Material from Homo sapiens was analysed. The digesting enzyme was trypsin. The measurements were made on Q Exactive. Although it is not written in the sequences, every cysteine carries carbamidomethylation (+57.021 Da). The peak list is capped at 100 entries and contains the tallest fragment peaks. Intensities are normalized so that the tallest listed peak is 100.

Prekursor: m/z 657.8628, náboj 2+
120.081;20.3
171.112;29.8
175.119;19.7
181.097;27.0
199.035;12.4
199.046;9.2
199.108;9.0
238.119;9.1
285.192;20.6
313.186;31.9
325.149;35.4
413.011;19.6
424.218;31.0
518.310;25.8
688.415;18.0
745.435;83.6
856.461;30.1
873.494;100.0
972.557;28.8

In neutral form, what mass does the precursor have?
1313.711 Da [(m/z − 1.00728) × 2].

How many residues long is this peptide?
Peptide length = 13 residues.

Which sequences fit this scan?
{"SGPTVQGGLPVFR": "very strong"}

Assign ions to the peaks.
120.08 (imm F); 171.11 (int GL); 175.12 (y1); 181.10 (int PT-18); 199.11 (int PT); 325.15 (b4-18); 424.22 (b5-18); 518.31 (y4); 688.42 (y6); 745.44 (y7); 856.46 (y8-17); 873.49 (y8); 972.56 (y9)